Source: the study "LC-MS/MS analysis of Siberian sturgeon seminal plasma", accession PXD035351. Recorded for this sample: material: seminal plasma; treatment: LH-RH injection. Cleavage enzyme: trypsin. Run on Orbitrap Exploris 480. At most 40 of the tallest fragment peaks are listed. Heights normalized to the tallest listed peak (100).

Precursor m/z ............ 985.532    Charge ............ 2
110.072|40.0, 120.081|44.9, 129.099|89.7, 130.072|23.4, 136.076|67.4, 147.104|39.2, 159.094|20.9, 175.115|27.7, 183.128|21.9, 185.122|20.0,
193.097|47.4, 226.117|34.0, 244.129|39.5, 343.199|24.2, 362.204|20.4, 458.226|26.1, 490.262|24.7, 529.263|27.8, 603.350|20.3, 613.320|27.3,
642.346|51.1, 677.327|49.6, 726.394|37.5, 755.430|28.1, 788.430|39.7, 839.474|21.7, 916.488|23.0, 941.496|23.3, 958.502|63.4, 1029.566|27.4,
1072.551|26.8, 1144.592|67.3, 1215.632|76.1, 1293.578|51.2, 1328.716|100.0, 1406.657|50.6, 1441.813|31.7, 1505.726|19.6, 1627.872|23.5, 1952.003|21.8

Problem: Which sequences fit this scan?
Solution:
1. DKVDAILADLQGQIQTNK, probability 99%

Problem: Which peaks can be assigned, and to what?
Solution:
b2-18: 226.117
b2: 244.129
b3: 343.199
y3: 362.204
b4: 458.226
y4: 490.262
b5: 529.263
y5: 603.350
b6: 642.346
b7: 755.430
y7: 788.430
y8: 916.488
b9: 941.496
y9: 1029.566
y10: 1144.592
y11: 1215.632
y12: 1328.716
y13: 1441.813
y15: 1627.872

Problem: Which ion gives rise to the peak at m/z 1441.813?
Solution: m/z 1441.813 is labelled y13, which refers to the last 13 residues (ILADLQGQIQTNK), charge 1+.